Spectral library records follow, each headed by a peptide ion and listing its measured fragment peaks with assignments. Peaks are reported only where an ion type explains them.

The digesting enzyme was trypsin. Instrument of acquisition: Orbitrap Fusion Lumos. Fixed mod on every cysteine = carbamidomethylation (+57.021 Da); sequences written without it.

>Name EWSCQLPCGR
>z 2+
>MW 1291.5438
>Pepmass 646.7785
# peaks
489.2222; 100 [y4]
977.4261; 63 [y8]
602.3064; 28 [y5]
890.3943; 21 [y7]
730.3654; 20 [y6]
288.1335; 17 [a2]
298.1176; 16 [b2-H2O]
376.1275; 10 [internal-SCQ]
472.1956; 9 [y4-NH3]
713.3383; 9 [y6-NH3]
289.0956; 7 [internal-CQ]
248.0686; 6 [internal-SC]
385.1495; 6 [b3-H2O]
316.1292; 5 [b2]
232.1400; 5 [y2]
392.1691; 4 [y3]
133.0428; 4 [immonium C(cam)]
402.1803; 4 [internal-CQL]
175.1187; 3 [y1]
159.0907; 3 [immonium W]
101.0708; 3 [immonium Q]
960.3956; 2 [y8-NH3]
258.0895; 2 [internal-PC]
545.1805; 2 [b4-H2O]
562.2066; 2 [internal-WSCQ]
873.3645; 2 [y7-NH3]
786.3187; 2 [b6-H2O]
673.2399; 2 [b5-H2O]
242.1504; 1 [internal-QL]
959.4238; 1 [y8-H2O]
220.0736; 1 [internal-SC-CO]
585.2810; 1 [y5-NH3]
375.1441; 1 [y3-NH3]
230.0949; 1 [internal-PC-CO]
Estimated confidence: 0.99

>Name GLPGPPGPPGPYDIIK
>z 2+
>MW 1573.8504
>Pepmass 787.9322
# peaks
1250.6750; 100 [y12]
1153.6237; 48 [y11]
999.5461; 31 [y9]
1404.7469; 30 [y14]
136.0752; 23 [immonium Y]
1307.6913; 16 [y13]
1056.5778; 10 [y10]
406.2071; 10 [internal-PGPPG]
129.1020; 9 [y1-H2O]
147.1126; 8 [y1]
252.1333; 7 [internal-PGP]
130.0858; 6 [y1-NH3]
260.1964; 6 [y2]
309.1553; 5 [internal-GPPG]
Estimated confidence: 0.99

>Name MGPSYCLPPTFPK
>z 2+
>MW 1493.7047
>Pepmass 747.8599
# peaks
686.3853; 100 [y6]
959.4996; 25 [y8]
244.1631; 21 [y2]
129.1017; 17 [y1-H2O]
1122.5621; 17 [y9]
443.2293; 11 [internal-PPTF]
1209.5874; 11 [y10]
136.0754; 11 [immonium Y]
799.4760; 11 [y7]
147.1125; 11 [y1]
185.0914; 10 [internal-PS]
157.0971; 8 [internal-PS-CO]
355.1424; 8 [b4-H2O]
242.1142; 7 [internal-GPS]
120.0804; 6 [immonium F]
589.3391; 6 [y5]
274.1235; 6 [internal-CL]
391.2329; 6 [y3]
668.3756; 6 [y6-H2O]
224.1003; 6 [internal-GPS-H2O]
133.0425; 5 [immonium C(cam)]
286.1219; 5 [b3]
155.0813; 5 [internal-GP]
167.0802; 5 [internal-PS-H2O]
653.8274; 5 [y11²⁺]
130.0853; 4 [y1-NH3]
104.0528; 3 [immonium M]
Estimated confidence: 0.99